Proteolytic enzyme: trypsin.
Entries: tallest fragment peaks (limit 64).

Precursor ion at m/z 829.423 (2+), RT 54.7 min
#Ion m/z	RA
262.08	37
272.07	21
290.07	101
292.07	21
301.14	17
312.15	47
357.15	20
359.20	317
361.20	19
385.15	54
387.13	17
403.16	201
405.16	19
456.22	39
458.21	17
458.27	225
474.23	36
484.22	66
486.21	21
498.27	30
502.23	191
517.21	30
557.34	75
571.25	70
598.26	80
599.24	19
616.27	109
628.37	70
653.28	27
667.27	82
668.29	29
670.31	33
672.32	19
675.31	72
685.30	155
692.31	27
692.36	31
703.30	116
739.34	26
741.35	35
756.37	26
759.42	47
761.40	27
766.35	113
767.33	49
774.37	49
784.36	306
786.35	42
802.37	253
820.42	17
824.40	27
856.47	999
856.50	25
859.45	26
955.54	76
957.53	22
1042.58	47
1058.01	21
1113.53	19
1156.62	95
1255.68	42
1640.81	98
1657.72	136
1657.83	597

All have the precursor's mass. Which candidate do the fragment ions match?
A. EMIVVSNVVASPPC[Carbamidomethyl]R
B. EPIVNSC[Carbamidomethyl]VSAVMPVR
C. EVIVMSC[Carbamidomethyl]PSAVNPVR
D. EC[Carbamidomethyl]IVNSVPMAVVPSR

D, namely EC[Carbamidomethyl]IVNSVPMAVVPSR. Matching b and y ions: 0 for A, 1 for B, 0 for C and 15 for D.

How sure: 99%
Explained peaks:
- a2+, 262.08
- b2-H2O+, 272.07
- b2+, 290.07
- y3+, 359.20
- b3-H2O+, 385.15
- b3+, 403.16
- y4+, 458.27
- a4+, 474.23
- b4-H2O+, 484.22
- b4+, 502.23
- y5+, 557.34
- b5-H2O+, 598.26
- b5-NH3+, 599.24
- b5+, 616.27
- y6+, 628.37
- a6+, 675.31
- b6-H2O+, 685.30
- b6+, 703.30
- y14-NH3++, 756.37
- y7+, 759.42
- a7+, 774.37
- b7-H2O+, 784.36
- b7+, 802.37
- p-H2O++, 820.42
- y8+, 856.47
- y9+, 955.54
- y10+, 1042.58
- y11+, 1156.62
- y12+, 1255.68
- p+, 1657.83